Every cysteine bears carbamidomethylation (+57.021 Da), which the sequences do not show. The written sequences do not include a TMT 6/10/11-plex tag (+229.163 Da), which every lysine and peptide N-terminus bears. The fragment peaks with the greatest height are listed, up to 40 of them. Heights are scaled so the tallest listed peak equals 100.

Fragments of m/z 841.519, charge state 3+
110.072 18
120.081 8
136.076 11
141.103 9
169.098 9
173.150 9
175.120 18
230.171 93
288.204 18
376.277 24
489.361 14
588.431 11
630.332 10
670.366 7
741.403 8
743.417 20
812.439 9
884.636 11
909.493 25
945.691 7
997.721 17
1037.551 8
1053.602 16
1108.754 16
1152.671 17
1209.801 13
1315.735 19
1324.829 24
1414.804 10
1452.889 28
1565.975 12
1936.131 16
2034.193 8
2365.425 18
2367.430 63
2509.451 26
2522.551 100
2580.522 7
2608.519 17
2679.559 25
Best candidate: KESYSVYVYKVLK
Confidence: 99%
Also possible: none close
Modifications: only the fixed ones; Formula: C109[13C]16H200N20[15N]4O29; Backbone bonds with an ion: 9 of 12; Residues whose order the peaks leave open: E2-S5
Assigned peaks: imm(Y) 136.076; intact tag 230.171; y1 376.277; y2 489.361; y3 588.431; y4 945.691; b5 1053.602; y5 1108.754; b6 1152.671; b7 1315.735; b8 1414.804; y12 1936.131; b11 2034.193; precursor 2522.551

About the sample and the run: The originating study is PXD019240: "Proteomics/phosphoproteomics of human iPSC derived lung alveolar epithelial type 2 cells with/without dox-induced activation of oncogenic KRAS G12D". Sample origin: Homo sapiens. Experimental condition: strain: iPSC line with NKX2-1 GFP and SFTPC tdTomato reporters; material: iPSC-derived alveolar epithelial type 2 cells; genotype: doxycycline-inducible KRAS G12D in AAVS1; extract: whole proteome; tmt mix: doxycycline vs vehicle. Protease: trypsin. Spectra were acquired on Q Exactive HF-X. Fragment peaks have been charge-reduced to 1+ wherever their charge could be determined.